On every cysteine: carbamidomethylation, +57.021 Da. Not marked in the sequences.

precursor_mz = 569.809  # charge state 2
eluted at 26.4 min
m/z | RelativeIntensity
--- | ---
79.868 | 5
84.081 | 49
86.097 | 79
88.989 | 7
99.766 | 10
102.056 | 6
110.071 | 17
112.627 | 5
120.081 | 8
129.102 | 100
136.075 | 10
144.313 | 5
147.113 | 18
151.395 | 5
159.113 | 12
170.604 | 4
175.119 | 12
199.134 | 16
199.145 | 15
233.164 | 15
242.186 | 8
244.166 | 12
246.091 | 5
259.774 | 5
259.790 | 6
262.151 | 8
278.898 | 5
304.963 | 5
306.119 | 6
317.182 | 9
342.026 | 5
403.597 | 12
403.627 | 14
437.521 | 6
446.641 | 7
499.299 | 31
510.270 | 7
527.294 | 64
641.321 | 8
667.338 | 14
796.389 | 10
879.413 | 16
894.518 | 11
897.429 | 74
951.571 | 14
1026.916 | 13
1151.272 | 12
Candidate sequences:
1. LKTEIYESR (0.99)
Molecular formula: C50H83N13O17
Calculated mass: 1137.6030 Da
Backbone bonds with an ion: 5 of 8
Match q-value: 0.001
Source protein: Proline--tRNA ligase (A0A3Q0KMZ1)
Taxon: Schistosoma mansoni
Measured neutral mass: 1137.603 Da
Identified fragments: 86.10 [Imm-L/I]; 897.43 [y7]; 84.08 [Imm-K-NH3]; 879.41 [y7-H2O]; 667.34 [y5]; 175.12 [y1]; 796.39 [y6]; 136.08 [Imm-Y]; 242.19 [b2]; 262.15 [y2]; 102.06 [Imm-E]

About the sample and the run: The sample is from Schistosoma mansoni. The proteins were cleaved with trypsin.